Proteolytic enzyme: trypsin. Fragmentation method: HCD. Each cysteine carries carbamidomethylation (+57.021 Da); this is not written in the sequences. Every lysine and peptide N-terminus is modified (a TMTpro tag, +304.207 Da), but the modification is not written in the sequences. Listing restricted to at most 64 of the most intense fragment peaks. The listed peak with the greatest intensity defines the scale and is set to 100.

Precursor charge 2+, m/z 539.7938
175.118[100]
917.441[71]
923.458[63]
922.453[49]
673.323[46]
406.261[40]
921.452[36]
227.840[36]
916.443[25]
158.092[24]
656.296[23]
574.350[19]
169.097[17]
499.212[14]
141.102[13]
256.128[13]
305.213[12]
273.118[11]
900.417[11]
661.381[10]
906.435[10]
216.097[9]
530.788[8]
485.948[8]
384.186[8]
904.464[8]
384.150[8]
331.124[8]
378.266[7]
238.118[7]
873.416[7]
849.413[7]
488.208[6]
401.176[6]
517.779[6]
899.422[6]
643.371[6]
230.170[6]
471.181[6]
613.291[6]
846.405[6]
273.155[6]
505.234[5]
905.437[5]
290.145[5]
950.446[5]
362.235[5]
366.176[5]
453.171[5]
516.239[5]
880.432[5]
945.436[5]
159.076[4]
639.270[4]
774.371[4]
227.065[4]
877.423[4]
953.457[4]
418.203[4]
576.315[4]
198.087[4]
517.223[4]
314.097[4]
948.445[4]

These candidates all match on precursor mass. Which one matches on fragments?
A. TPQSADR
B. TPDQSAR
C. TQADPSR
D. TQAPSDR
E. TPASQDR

Answer: E (TPASQDR). For the b and y ions, the match counts are 5 for A, 4 for B, 4 for C, 5 for D and 9 for E.

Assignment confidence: 0.99
Annotated peaks: 175.118 [y1], 290.145 [y2], 418.203 [y3], 505.234 [y4], 673.323 [y6], 406.261 [b1], 574.350 [b3], 661.381 [b4], 904.464 [b6], 158.092 [y1-NH3], 273.118 [y2-NH3], 401.176 [y3-NH3], 488.208 [y4-NH3], 656.296 [y6-NH3], 643.371 [b4-H2O], 378.266 [a1], 530.788 [prec-H2O++], 238.118 [int PAS-H2O], 256.128 [int PAS], 331.124 [int SQD], 384.186 [int PASQ], 499.212 [int PASQD], 305.213 [tag ion]